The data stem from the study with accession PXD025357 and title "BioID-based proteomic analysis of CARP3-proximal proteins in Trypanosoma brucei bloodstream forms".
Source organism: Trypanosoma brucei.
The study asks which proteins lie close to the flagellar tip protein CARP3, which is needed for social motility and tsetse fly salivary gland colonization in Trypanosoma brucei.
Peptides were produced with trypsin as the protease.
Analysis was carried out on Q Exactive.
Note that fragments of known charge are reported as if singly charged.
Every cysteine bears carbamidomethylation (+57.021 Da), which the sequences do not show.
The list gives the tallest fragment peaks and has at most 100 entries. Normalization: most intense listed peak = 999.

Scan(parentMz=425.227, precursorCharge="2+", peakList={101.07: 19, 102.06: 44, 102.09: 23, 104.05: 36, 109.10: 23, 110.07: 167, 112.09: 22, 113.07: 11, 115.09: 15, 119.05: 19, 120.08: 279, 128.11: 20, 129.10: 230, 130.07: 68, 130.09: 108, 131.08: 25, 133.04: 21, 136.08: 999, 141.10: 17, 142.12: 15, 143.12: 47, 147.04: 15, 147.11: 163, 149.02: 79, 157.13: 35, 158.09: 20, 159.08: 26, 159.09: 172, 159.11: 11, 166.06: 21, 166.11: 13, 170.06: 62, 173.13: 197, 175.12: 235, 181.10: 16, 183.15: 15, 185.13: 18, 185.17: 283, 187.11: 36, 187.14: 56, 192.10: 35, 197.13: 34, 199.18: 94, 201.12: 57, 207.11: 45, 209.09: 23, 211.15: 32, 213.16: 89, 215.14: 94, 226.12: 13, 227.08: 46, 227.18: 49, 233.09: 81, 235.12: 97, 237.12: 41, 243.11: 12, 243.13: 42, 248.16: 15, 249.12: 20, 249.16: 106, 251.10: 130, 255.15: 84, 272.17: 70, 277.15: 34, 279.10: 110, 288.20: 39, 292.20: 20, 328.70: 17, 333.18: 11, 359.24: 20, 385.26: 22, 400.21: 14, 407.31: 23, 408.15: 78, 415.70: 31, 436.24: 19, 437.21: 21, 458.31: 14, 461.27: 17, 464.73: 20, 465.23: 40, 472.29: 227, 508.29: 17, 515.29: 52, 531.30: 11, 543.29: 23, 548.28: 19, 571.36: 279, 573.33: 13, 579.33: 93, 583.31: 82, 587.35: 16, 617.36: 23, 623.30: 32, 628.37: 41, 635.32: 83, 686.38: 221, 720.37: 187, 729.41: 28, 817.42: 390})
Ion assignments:
- 112.09: imm(R-NH3)
- 136.08: imm(Y)
- 158.09: y1-NH3
- 175.12: y1
- 251.10: a2
- 255.15: y2-NH3
- 272.17: y2
- 279.10: b2
- 385.26: y3
- 472.29: y4
- 571.36: y5
- 686.38: y6
Candidate: YDVSLPR 99%
Elemental formula: C38H60N10O12
Matched intensity: 33%
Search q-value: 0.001
Species: Trypanosoma brucei
Neutral mass: 848.439 Da
Residues the ladder does not order: none